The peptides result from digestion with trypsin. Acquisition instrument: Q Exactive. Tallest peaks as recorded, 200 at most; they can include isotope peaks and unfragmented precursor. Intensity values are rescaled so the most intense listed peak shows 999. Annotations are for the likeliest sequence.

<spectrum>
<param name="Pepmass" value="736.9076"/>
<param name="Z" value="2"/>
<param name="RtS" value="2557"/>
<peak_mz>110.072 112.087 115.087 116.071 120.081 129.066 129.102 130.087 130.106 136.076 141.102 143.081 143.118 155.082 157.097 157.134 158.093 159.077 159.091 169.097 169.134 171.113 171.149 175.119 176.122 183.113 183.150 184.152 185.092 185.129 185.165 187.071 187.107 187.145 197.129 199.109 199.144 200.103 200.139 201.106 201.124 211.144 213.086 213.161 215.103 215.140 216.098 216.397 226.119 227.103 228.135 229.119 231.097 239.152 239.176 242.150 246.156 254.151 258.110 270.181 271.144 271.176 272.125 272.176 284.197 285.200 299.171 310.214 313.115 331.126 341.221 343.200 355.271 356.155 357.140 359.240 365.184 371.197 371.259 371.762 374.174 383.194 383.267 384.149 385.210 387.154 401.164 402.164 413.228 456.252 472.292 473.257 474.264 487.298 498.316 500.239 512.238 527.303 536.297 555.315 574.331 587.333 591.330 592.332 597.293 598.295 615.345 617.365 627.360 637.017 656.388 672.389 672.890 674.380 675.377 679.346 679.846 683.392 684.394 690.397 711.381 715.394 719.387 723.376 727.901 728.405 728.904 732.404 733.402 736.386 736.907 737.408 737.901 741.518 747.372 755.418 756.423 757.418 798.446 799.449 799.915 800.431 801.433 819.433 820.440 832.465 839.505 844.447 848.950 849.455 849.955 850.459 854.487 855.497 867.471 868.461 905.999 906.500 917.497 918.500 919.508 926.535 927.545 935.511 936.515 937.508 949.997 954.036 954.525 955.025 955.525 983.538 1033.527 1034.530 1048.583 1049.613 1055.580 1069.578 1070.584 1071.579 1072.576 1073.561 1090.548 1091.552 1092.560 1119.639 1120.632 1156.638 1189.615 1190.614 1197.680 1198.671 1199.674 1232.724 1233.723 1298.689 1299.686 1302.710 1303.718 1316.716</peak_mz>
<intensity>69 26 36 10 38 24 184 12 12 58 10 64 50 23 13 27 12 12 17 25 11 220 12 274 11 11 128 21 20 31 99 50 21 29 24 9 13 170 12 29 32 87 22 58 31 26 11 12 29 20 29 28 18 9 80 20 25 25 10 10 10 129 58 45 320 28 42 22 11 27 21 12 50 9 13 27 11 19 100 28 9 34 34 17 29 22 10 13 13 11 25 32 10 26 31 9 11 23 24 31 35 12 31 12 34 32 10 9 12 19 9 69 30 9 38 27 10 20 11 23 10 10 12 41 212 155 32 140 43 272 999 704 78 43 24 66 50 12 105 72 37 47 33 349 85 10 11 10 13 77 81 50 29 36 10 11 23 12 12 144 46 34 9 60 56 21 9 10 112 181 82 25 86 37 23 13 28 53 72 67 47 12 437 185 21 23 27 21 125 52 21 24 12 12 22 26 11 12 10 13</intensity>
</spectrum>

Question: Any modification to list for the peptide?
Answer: None.

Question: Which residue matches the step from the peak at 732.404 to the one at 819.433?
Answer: A gap of 87.029 fits serine (S), residue mass 87.032.

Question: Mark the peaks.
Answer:
736.91 → parent^2+
737.41 → parent^2+ M+1
1090.55 → y12
819.43 → y9
284.20 → b3
175.12 → y1
171.11 → b2
727.90 → parent-18^2+
1091.55 → y12 M+1
129.10 → VG-28 internal
728.41 → parent-18^2+ M+1
918.50 → y10
732.40 → y8
1189.62 → y13
185.17 → LV-28 internal
1033.53 → y11
820.44 → y9 M+1
272.13 → VGD internal
213.16 → LV internal
1190.61 → y13 M+1
143.12 → a2
355.27 → a4
919.51 → y10 M+1
733.40 → y8 M+1
675.38 → y7
1034.53 → y11 M+1
574.33 → y6
383.27 → b4
728.90 → parent-18^2+ M+2
555.32 → b6
185.13 → AL internal
215.10 → DV internal
385.21 → LVGD internal
285.20 → b3 M+1
157.13 → AL-28 internal
359.24 → y3
112.09 → immonium R-17
487.30 → y5
1298.69 → b15
169.10 → VS-18 internal
246.16 → y2
129.07 → GA internal
341.22 → ALVG internal
1092.56 → y12 M+2
187.11 → VS internal
242.15 → GAL internal
157.10 → VG internal
130.11 → VG-28 internal M+1
158.09 → y1-17
159.08 → GT internal
1302.71 → y14
1299.69 → b15 M+1
176.12 → y1 M+1
216.10 → SGA internal
1303.72 → y14 M+1
270.18 → LVG internal

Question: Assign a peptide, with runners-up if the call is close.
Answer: VALVGDVSGTSGALAR - almost certain, 99%

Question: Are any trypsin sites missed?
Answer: No missed cleavages.

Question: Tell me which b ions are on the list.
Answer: b2, b3, b4, b6 and b15.

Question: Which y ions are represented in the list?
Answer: y1, y2, y3, y5, y6, y7, y8, y9, y10, y11, y12, y13 and y14.